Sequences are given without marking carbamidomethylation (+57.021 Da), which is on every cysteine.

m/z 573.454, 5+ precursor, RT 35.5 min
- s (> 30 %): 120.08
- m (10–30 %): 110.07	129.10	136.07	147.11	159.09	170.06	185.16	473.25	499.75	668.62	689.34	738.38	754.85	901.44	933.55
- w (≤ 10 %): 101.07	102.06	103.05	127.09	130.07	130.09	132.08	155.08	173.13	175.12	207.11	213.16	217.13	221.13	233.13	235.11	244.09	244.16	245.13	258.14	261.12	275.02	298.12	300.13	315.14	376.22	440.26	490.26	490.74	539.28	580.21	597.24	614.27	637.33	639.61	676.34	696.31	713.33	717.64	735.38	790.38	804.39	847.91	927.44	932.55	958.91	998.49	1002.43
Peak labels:
* 101.07 = imm(Q)
* 102.06 = imm(E)
* 110.07 = imm(H)
* 129.10 = y1-H2O
* 130.09 = y1-NH3
* 136.07 = imm(Y)
* 147.11 = y1
* 159.09 = imm(W)
* 258.14 = y2-NH3
* 298.12 = b2-NH3
* 315.14 = b2
* 376.22 = y3
* 539.28 = y4
* 676.34 = y5
* 689.34 = y11++
* 790.38 = y6
* 927.44 = y7
Potential peptides:
1) WQEGDTYTCVVM[Oxidation]HEALHNHYTQK [more likely than not, 80%]
2) W[Oxidation]QEGDTYTCVVMHEALHNHYTQK [less likely, 10%]
Measured neutral mass: 2862.234 Da

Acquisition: Proteins were subjected to digestion with trypsin. Data were collected on Q Exactive HF-X.